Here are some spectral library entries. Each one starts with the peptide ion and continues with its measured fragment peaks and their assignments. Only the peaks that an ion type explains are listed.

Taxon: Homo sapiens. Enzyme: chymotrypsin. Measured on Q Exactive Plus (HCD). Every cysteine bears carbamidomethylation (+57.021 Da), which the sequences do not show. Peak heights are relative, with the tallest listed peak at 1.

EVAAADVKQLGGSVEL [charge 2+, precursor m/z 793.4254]
101.071/0.085 Imm-Q
102.055/0.205 a1
132.102/0.195 y1
143.081/0.133 int(AA)
143.118/0.066 int(VA-CO)
159.113/0.067 int(SV-CO)
171.113/0.120 int(VA)
187.107/0.109 int(SV)
201.123/0.875 a2
211.107/0.134 b2-H2O
214.118/0.082 int(AAA)
229.118/0.727 b2
242.149/0.144 int(QL)
243.134/1.000 y2-H2O
258.108/0.125 int(AAD)
261.144/0.198 y2
282.144/0.469 b3-H2O
300.154/0.416 b3
301.151/0.109 int(GGSV)
329.145/0.118 int(AAAD)
343.198/0.092 a4
353.182/0.383 b4-H2O
357.176/0.058 int(AADV)
371.192/0.237 b4
414.234/0.074 a5
424.218/0.122 b5-H2O
442.229/0.063 b5
539.245/0.164 b6-H2O
557.251/0.138 b6
638.315/0.071 b7-H2O
656.315/0.117 b7
784.408/0.073 b8
894.460/0.090 b9-H2O
912.473/0.080 b9
930.524/0.141 y9
1025.548/0.091 b10
1144.607/0.106 y11
1208.608/0.075 b13-H2O
1215.667/0.134 y12
1286.693/0.056 y13
Confidence: 99%

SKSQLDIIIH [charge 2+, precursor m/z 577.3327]
101.071/0.025 Imm-Q
110.071/0.324 Imm-H
156.077/1.000 y1
198.123/0.093 b2-H2O
199.108/0.047 b2-NH3
201.123/0.018 int(LD-CO)
216.134/0.360 b2
227.175/0.015 int(II)
229.118/0.023 int(LD)
242.150/0.016 int(QL)
251.150/0.044 y2-H2O
269.160/0.320 y2
285.155/0.045 b3-H2O
303.166/0.058 b3
329.182/0.033 int(SQL)
342.201/0.090 int(LDI)
357.178/0.019 int(QLD)
382.244/0.101 y3
414.199/0.026 b4-NH3
431.226/0.023 b4
444.207/0.085 int(SQLD)
455.287/0.065 int(LDII)
470.262/0.023 int(QLDI)
495.327/0.060 y4
516.312/0.014 a5
527.284/0.019 b5-NH3
533.817/0.037 y9²⁺
544.307/0.046 b5
568.325/0.031 precursor-H2O²⁺
610.355/0.083 y5
641.327/0.022 b6-H2O
659.335/0.064 b6
723.442/0.077 y6
754.409/0.030 b7-H2O
772.416/0.107 b7
834.476/0.040 y7-NH3
851.498/0.038 y7
857.511/0.017 a8
867.495/0.027 b8-H2O
885.502/0.139 b8
920.517/0.038 y8-H2O
938.529/0.275 y8
970.592/0.014 a9
980.576/0.020 b9-H2O
998.587/0.056 b9
Confidence: 99%

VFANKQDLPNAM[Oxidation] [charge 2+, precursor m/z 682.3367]
120.081/0.472 Imm-F
166.053/0.682 y1
173.093/0.137 y2-CH4SO
219.150/0.570 a2
237.091/0.521 y2
247.145/0.353 b2
283.140/0.202 int(PNA)
318.182/0.064 b3
351.138/0.075 y3
431.160/0.246 y4-NH3
448.186/1.000 y4
543.289/0.055 b5-NH3
561.269/0.064 y5
673.328/0.087 precursor-H2O²⁺
688.378/0.078 b6
786.382/0.072 b7-NH3
803.408/0.160 b7
888.498/0.080 a8
899.461/0.156 b8-NH3
916.493/0.376 b8
932.460/0.079 y8
1046.495/0.090 y9
1053.536/0.054 y10-CH4SO
1117.525/0.078 y10
Confidence: 99%